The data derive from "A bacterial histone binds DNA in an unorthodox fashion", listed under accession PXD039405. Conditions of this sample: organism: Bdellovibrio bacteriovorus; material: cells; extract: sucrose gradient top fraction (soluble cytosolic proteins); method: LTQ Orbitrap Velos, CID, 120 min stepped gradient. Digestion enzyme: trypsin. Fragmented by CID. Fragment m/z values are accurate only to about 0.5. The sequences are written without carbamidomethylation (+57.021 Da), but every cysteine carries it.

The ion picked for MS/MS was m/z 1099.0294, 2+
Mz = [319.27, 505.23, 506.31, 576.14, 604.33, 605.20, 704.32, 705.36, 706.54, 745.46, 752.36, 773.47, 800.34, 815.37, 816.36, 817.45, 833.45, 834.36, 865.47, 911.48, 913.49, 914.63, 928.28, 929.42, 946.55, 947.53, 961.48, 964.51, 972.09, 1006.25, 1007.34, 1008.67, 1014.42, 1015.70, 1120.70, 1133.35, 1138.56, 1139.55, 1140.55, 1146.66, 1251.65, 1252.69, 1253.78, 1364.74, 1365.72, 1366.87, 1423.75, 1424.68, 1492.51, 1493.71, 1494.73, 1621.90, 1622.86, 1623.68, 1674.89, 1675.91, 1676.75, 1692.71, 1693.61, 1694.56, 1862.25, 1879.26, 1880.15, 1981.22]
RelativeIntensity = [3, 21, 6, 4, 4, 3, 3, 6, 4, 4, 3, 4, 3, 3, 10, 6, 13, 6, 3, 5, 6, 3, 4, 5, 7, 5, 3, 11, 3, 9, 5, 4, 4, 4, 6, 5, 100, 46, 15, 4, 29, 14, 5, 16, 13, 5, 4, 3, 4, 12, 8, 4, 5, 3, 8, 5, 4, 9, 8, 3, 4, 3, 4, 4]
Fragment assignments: 319.27 is y3 | 505.23 is y5 | 604.33 is y6 | 705.36 is y7 | 833.45 is y8 | 964.51 is y9 | 1138.56 is y11 | 1251.65 is y12 | 1364.74 is y13 | 1493.71 is y14 | 1621.90 is y15 | 1006.25 is y18^2 | 576.14 is b5 | 704.32 is b6 | 1492.51 is b13 | 1692.71 is b15 | 1120.70 is y11-H2O | 928.28 is b8-H2O | 929.42 is b8-NH3 | 816.36 is b7-NH3 or y8-NH3 | 506.31 is y5 M+1 | 834.36 is y8 M+1 | 1139.55 is y11 M+1 | 1252.69 is y12 M+1 | 1365.72 is y13 M+1 | 1494.73 is y14 M+1 | 1622.86 is y15 M+1 | 1693.61 is b15 M+1
Assignment: GEQNM[Oxidation]QELISSMQTVSVTAK
Reliability: 99%
Elemental formula: C89H153N25O35S2; Theoretical neutral mass: 2196.0402 Da; Precursor error: +1.8 ppm; Matched intensity: 70%; Protein: Methyl-accepting chemotaxis protein (trg, Q6MJZ4); Protein's organism: Bdellovibrio bacteriovorus